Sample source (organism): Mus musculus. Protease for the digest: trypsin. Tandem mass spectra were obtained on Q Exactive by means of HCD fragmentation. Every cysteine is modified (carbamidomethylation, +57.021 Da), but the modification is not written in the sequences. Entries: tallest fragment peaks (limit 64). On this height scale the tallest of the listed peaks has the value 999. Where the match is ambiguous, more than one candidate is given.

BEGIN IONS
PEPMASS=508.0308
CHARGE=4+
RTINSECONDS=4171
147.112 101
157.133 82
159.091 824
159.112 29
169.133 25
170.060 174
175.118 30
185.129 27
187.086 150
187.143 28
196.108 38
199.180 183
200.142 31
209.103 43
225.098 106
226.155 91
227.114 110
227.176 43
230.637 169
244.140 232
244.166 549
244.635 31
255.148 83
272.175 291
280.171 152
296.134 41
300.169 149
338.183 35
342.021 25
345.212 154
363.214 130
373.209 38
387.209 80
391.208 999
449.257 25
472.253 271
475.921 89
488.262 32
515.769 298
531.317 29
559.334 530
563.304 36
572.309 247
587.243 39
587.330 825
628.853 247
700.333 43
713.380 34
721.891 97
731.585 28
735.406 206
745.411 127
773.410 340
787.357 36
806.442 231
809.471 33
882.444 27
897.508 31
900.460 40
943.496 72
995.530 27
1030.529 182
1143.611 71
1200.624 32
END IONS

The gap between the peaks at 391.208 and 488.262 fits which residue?
A difference of 97.054 is observed; it matches proline (P), residue mass 97.053.

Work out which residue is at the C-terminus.
Lysine, written K.

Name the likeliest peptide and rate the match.
SRFPVWIISHAGFSVTPK (99%)

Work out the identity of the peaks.
147.112 -> y_1, 244.166 -> y_2, 345.212 -> y_3, 531.317 -> y_5, 735.406 -> y_7, 806.442 -> y_8, 943.496 -> y_9, 472.253 -> y_9++, 1030.529 -> y_10, 515.769 -> y_10++, 1143.611 -> y_11, 572.309 -> y_11++, 628.853 -> y_12++, 721.891 -> y_13++, 244.140 -> b_2, 391.208 -> b_3, 196.108 -> b_3++, 488.262 -> b_4, 244.635 -> b_4++, 587.330 -> b_5, 773.410 -> b_6, 387.209 -> b_6++, 226.155 -> y_2-H2O, 563.304 -> y_11-H2O++, 713.380 -> y_13-NH3++, 227.114 -> b_2-NH3, 363.214 -> a_3, 559.334 -> a_5, 745.411 -> a_6, 199.180 -> int(II-CO), 209.103 -> int(HA), 225.098 -> int(SH), 227.176 -> int(II), 272.175 -> int(WI-CO), 296.134 -> int(SHA), 300.169 -> int(WI), 338.183 -> int(ISH), 159.091 -> Imm-W